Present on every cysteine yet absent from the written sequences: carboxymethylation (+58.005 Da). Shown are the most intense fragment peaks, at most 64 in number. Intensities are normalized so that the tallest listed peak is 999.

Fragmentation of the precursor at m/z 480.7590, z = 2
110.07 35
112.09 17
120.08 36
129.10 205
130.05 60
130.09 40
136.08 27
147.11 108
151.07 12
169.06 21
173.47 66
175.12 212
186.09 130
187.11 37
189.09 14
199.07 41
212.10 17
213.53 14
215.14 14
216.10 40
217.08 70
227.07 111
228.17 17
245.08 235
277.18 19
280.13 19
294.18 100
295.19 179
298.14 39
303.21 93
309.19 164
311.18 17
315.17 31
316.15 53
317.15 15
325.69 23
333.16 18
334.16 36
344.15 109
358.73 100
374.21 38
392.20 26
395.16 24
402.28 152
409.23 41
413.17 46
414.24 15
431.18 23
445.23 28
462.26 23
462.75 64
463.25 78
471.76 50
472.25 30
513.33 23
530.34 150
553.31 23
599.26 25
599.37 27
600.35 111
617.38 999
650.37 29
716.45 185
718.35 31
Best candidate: (+27.99)-SEVSQVKR (probable, 85%); or S(+27.99)EVSQVKR (unlikely, 5%)
The doubt is over which residue is modified.
Mods: formylation on the N-terminus
Precursor error: -0.2 ppm
Matched intensity: 64%
Bonds covered: 6 of 7
Protein match: Ankycorbin (RAI14, Q9P0K7)
Position in protein: 826-833
Order taken from the database: S1-E2
Fragment matches for the first candidate: 175.12 y1, 303.21 y2, 402.28 y3, 530.34 y4, 617.38 y5, 309.19 y5^2+, 716.45 y6, 358.73 y6^2+, 245.08 b2, 344.15 b3, 431.18 b4, 599.37 y5-H2O, 600.35 y5-NH3, 414.24 y7-H2O^2+, 227.07 b2-H2O, 413.17 b4-H2O, 217.08 a2, 316.15 a3, 471.76 p-H2O^2+, 472.25 p-NH3^2+, 187.11 internal VS, 216.10 internal SQ, 228.17 internal VK, 315.17 internal VSQ, 112.09 imm. R-NH3

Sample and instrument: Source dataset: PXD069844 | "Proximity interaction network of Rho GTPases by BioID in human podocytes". The sample was obtained from Homo sapiens. The sample: material: immortalized podocytes, streptavidin pulldown; treatment: BioID bait Cdc42; genotype: wild type. The protein sample was treated with trypsin for digestion. Source instrument: Orbitrap Fusion.